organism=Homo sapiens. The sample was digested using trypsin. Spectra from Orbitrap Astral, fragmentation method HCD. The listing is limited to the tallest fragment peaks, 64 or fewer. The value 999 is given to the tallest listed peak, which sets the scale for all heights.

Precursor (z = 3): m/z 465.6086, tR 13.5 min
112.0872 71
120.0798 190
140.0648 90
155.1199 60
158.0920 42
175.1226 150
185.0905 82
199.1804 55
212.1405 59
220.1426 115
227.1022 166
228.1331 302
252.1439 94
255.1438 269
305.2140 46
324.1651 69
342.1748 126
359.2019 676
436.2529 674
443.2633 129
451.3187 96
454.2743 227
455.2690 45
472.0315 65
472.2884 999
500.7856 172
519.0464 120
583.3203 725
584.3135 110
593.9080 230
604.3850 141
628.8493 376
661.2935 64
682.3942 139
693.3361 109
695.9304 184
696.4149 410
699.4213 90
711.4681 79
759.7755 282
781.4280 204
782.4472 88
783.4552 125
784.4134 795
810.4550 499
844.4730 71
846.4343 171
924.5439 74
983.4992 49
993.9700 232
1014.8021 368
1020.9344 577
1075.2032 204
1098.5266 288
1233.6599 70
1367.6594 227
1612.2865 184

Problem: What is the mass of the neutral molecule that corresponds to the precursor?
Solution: A neutral mass of 1393.804 Da follows from (m/z − 1.00728) × 3.

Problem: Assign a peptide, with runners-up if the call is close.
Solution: [TMTpro]-MFLNLLSPR [secure]

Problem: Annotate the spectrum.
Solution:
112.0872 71 immonium R-NH3
120.0798 190 immonium F
140.0648 90 none
155.1199 60 none
158.0920 42 y1-NH3
175.1226 150 none
185.0905 82 internal SP
199.1804 55 none
212.1405 59 none
220.1426 115 none
227.1022 166 none
228.1331 302 y4-NH3²⁺
252.1439 94 none
255.1438 269 y2-NH3
305.2140 46 intact tag
324.1651 69 none
342.1748 126 y3-NH3
359.2019 676 y3
436.2529 674 b1
443.2633 129 none
451.3187 96 none
454.2743 227 y4-H2O
455.2690 45 y4-NH3
472.0315 65 none
472.2884 999 y4
500.7856 172 none
519.0464 120 none
583.3203 725 b2
584.3135 110 none
593.9080 230 none
604.3850 141 none
628.8493 376 none
661.2935 64 none
682.3942 139 y6-NH3
693.3361 109 none
695.9304 184 none
696.4149 410 b3
699.4213 90 y6
711.4681 79 none
759.7755 282 none
781.4280 204 none
782.4472 88 none
783.4552 125 none
784.4134 795 none
810.4550 499 b4
844.4730 71 none
846.4343 171 none
924.5439 74 none
983.4992 49 none
993.9700 232 none
1014.8021 368 none
1020.9344 577 none
1075.2032 204 none
1098.5266 288 none
1233.6599 70 none
1367.6594 227 none
1612.2865 184 none